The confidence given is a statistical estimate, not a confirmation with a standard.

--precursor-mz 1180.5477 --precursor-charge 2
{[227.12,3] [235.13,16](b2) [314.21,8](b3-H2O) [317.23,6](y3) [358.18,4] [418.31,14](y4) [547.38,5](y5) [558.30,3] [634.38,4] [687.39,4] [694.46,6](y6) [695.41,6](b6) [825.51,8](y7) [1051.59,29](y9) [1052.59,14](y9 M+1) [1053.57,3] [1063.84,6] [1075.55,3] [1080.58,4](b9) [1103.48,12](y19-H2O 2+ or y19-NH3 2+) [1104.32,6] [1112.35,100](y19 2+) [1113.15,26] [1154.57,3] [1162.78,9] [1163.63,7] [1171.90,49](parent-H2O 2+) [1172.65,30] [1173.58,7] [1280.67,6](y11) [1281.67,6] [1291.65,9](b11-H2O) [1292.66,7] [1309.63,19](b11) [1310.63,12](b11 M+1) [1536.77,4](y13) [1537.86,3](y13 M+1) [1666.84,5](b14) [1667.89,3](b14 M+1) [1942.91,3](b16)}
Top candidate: HPPSFEEQQTQPEMFETGIK - 99%
Chemical formula: C104H154N26O35S
Bond coverage: 11 of 19
Neutral mass: 2359.081 Da

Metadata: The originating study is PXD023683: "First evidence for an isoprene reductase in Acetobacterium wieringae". Proteins were subjected to digestion with trypsin. Acquisition details: instrument Orbitrap Fusion Lumos, fragmentation HCD. Fragments were measured at unit resolution, so match them within 0.5 m/z.